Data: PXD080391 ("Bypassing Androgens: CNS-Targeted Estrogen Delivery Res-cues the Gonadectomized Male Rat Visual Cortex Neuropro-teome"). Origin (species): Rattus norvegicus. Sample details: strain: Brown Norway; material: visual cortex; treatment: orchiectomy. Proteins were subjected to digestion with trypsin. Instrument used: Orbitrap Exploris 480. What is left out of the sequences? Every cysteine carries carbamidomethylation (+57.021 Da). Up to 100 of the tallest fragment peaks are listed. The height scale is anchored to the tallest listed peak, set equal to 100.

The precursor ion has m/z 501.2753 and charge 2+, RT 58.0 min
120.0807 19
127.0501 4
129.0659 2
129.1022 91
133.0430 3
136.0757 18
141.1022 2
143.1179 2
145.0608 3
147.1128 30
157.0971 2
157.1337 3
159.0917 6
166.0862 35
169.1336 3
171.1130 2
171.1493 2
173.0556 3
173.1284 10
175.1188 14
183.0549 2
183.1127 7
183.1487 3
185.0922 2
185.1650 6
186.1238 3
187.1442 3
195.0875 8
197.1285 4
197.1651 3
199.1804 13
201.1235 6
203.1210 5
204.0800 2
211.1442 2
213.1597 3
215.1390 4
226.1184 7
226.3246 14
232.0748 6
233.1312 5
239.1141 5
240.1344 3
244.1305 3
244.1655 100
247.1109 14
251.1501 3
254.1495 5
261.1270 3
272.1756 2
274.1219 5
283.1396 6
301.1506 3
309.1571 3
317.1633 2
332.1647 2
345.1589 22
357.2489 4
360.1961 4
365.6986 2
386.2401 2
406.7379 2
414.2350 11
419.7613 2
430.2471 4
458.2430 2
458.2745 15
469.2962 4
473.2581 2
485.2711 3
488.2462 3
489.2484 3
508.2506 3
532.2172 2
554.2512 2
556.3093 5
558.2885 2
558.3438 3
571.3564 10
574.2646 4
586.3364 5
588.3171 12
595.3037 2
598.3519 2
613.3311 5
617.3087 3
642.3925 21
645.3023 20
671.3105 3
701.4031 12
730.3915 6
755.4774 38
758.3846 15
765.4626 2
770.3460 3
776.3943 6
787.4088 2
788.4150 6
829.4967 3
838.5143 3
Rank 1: GDKLCAIPK
Confidence in the match: very high, 99%
Alternatives: none
Formula: C43H76N12O13S
Calculated mass: 1000.5376 Da
Error: -1.5 ppm
Bonds covered: 7 of 8
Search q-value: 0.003
Protein match: Albumin (Alb, P02770)
Position in protein: 95-103
Taxon: Rattus norvegicus
Stretches of unproven order: G1-D2
Ion assignments: 129.1022 y1-18, 133.0430 immonium C(cam), 145.0608 a2, 147.1128 y1, 173.0556 b2, 244.1655 y2, 283.1396 b3-18, 301.1506 b3, 345.1589 internal LCA, 357.2489 y3, 386.2401 a4, 406.7379 y7-17^2, 414.2350 b4, 458.2430 internal LCAI, 574.2646 b5, 588.3171 y5, 617.3087 a6, 645.3023 b6, 701.4031 y6, 730.3915 a7, 758.3846 b7, 829.4967 y7